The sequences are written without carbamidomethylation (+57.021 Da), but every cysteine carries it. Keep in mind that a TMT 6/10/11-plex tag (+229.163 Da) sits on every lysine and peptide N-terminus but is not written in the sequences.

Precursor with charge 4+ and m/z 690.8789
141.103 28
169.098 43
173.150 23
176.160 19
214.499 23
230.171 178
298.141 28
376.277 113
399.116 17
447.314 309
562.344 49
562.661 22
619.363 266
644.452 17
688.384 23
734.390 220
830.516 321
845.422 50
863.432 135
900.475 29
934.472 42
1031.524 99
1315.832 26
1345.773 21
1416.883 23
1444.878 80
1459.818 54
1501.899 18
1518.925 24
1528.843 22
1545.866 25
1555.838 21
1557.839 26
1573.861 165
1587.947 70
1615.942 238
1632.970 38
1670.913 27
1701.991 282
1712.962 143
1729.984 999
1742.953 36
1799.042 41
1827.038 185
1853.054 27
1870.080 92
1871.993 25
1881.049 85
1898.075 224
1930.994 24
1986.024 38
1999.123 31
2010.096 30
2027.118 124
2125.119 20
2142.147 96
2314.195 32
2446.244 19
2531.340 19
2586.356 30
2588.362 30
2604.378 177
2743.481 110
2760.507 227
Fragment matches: 376.277 is y1+ +K | 447.314 is y2+ +A | 562.344 is y3+ +D | 619.363 is y4+ +G | 734.390 is y5+ +N(+0.98) | 863.432 is y6+ +E | 934.472 is y7+ +A | 1031.524 is y8+ +P | 1930.994 is y15+ | 644.452 is b2+ +GK | 830.516 is b4+ +AD | 1315.832 is b7+ +AGK | 1444.878 is b8+ +E | 1501.899 is b9+ +G | 1615.942 is b10+ +N | 1729.984 is b11+ +N | 1827.038 is b12+ +P | 1898.075 is b13+ +A | 2027.118 is b14+ +E | 2142.147 is b15+ +N(+0.98) | 2314.195 is b17+ +GD | 845.422 is y6-H2O+ | 1712.962 is b11-NH3+ | 1881.049 is b13-NH3+ | 2010.096 is b14-NH3+ | 2125.119 is b15-NH3+ | 1416.883 is a8+ | 1587.947 is a10+ | 1701.991 is a11+ | 1799.042 is a12+ | 1870.080 is a13+ | 1999.123 is a14+ | 2760.507 is prec+ | 141.103 is PA-CO internal | 169.098 is PA internal | 298.141 is PAE internal | 230.171 is cleaved tag
Candidate sequences:
1. GKADAGKEGNNPAEN(+0.98)GDAK (0.99)
Mods: deamidation on N15
Molecular formula: C105[13C]16H198N28[15N]4O40
Calculated mass: 2759.4861 Da
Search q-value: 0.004
Protein match: Non-histone chromosomal protein HMG-17 (HMGN2, P05204)
Taxon: Homo sapiens
Neutral mass: 2759.486 Da

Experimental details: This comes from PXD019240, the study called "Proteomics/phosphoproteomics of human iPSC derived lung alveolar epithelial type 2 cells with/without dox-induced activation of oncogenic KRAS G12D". The specimen is from Homo sapiens. Conditions of this sample: strain: iPSC line with NKX2-1 GFP and SFTPC tdTomato reporters; material: iPSC-derived alveolar epithelial type 2 cells; genotype: doxycycline-inducible KRAS G12D in AAVS1; extract: whole proteome; tmt mix: doxycycline vs vehicle. Proteolysis was carried out with trypsin. Acquired on Q Exactive HF-X. Fragment peaks have been charge-reduced to 1+ wherever their charge could be determined.